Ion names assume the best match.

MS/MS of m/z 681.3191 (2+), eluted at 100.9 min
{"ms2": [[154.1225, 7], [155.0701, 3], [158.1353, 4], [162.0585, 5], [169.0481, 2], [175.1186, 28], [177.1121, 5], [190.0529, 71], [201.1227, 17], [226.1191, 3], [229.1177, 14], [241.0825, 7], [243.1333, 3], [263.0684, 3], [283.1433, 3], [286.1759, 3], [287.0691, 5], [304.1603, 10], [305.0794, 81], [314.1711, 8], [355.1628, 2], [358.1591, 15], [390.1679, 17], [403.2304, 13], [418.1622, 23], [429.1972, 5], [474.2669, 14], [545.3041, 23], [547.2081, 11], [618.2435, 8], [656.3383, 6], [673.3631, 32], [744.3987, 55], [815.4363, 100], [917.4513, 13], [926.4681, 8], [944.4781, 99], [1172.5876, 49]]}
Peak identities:
m/z 175.1186: y1 +R
m/z 304.1603: y2 +E
m/z 403.2304: y3 +V
m/z 474.2669: y4 +A
m/z 545.3041: y5 +A
m/z 673.3631: y6 +Q
m/z 744.3987: y7 +A
m/z 815.4363: y8 +A
m/z 944.4781: y9 +E
m/z 1172.5876: y11 +DL
m/z 190.0529: b1 +[+42.0106]-M[+15.9949]
m/z 305.0794: b2 +D
m/z 418.1622: b3 +L
m/z 547.2081: b4 +E
m/z 618.2435: b5 +A
m/z 656.3383: y6-NH3
m/z 926.4681: y9-H2O
m/z 241.0825: b2-CH4SO
m/z 287.0691: b2-H2O
m/z 162.0585: a1
m/z 390.1679: a3
m/z 201.1227: internal DL-CO
m/z 229.1177: internal DL
m/z 243.1333: internal LE
m/z 314.1711: internal LEA
m/z 358.1591: internal DLE
m/z 429.1972: internal DLEA
Likeliest peptide: [+42.0106]-M[+15.9949]DLEAAQAAVER (high)
Mods: acetylation on the N-terminus and oxidation on M1 | Error: -4.1 ppm | Intensity explained: 94% | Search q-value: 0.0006 | Protein: Exportin-4 (CHLRE_09g404350v5, A0A2K3DCL6) | Measured neutral mass: 1360.624 Da | Order taken from the database: none

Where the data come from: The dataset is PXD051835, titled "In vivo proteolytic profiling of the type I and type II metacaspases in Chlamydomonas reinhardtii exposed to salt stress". Taxon: Chlamydomonas reinhardtii. Cleavage enzyme: trypsin. Which instrument? Q Exactive HF.